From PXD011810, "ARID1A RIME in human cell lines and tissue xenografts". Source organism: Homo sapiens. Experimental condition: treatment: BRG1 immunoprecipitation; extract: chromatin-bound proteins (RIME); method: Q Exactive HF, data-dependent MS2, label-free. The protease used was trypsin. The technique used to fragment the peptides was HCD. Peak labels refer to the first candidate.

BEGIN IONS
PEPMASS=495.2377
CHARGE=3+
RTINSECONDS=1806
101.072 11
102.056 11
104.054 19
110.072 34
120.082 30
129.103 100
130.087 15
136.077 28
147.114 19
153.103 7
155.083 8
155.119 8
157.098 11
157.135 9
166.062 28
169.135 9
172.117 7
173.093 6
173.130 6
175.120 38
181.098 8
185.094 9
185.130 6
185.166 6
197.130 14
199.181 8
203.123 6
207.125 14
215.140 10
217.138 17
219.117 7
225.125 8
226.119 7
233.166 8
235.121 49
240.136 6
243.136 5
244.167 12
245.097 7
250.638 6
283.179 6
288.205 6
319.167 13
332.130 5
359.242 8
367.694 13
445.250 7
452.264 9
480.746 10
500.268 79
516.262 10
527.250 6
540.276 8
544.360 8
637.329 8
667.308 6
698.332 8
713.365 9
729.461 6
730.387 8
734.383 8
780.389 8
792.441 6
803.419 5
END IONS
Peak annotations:
| m/z | ion |
|---|---|
| 500.268 | y4+ |
| 175.120 | y1+ |
| 110.072 | imm H |
| 120.082 | imm F |
| 104.054 | imm M |
| 367.694 | y6++ |
| 319.167 | y5++ |
| 157.098 | a2+ |
| 185.094 | b2+ |
| 637.329 | y5+ |
| 734.383 | y6+ |
| 250.638 | y4++ |
| 527.250 | y9++ |
| 332.130 | b3+ |
Proposed peptide: SPM[Oxidation]VGFDPHPPMR
Assignment confidence: high, 98%
Share of listed intensity explained: 32%
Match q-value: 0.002
Neutral mass: 1482.691 Da